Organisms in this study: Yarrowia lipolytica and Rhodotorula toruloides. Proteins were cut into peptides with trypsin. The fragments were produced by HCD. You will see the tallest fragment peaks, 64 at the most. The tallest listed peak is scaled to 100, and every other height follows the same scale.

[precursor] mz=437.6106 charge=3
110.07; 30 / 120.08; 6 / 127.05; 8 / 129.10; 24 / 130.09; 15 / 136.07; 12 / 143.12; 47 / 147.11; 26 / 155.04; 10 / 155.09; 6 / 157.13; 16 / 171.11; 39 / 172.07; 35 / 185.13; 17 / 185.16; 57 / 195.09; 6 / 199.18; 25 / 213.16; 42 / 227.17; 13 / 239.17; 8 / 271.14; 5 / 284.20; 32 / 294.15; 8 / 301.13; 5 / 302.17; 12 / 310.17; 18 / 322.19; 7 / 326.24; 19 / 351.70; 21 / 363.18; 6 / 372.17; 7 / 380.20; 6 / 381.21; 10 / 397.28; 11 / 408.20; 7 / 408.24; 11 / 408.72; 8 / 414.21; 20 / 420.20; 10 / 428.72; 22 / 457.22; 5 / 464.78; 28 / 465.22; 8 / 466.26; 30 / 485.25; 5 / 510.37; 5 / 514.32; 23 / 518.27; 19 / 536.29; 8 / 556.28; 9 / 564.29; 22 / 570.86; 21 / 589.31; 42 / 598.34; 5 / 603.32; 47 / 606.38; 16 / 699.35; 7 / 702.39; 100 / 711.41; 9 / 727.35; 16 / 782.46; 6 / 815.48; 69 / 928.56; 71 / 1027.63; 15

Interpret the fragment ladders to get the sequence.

Given a precursor m/z of 437.6106 and a charge of 3+, the neutral mass equals 1309.810 Da.

y series, C-terminal residue first, counted from water plus a proton (19.018):
y1 147.11: +128.09 = K
y3 381.21: +234.10 = a gap consistent with A + Y, or F + S, or H + P
y4 518.27: +137.06 = H
y5 589.31: +71.04 = A
y6 702.39: +113.08 = L/I
y7 815.48: +113.09 = L/I
y8 928.56: +113.08 = L/I
y9 1027.63: +99.07 = V
MH+ minus the last y ion: 283.19 = a gap that this step does not resolve

Stepping through the b ions from the N-terminus, beginning from a proton (1.007):
b2 171.11: +170.10 = a gap consistent with A + V, or G + L/I
b3 284.20: +113.09 = L/I

Putting the steps together: <170.10>LVLLLAH<234.10>K. This is not a full sequence. I and L are not distinguished.

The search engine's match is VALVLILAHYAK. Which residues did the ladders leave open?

The gap of 170.10 is VA, calculated 170.106.
The gap of 234.10 is YA, calculated 234.100.
The peptide's calculated mass is 1309.812 Da.

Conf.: secure
Explained peaks:
ion	m/z
y1	147.11
y3	381.21
y4	518.27
y5	589.31
y6	702.39
y6 2+	351.70
y7	815.48
y7 2+	408.24
y8	928.56
y8 2+	464.78
y9	1027.63
y9 2+	514.32
y10 2+	570.86
y11 2+	606.38
b2	171.11
b3	284.20
y1-H2O	129.10
y1-NH3	130.09
a2	143.12
AL-CO internal	157.13
AL internal	185.13
LV-CO internal	185.16
LI-CO internal	199.18
LV internal	213.16
LI internal	227.17
HY internal	301.13
LAH internal	322.19
LVL internal	326.24
AHY internal	372.17
ALVL internal	397.28
LAHY internal	485.25
imm. H	110.07
imm. Y	136.07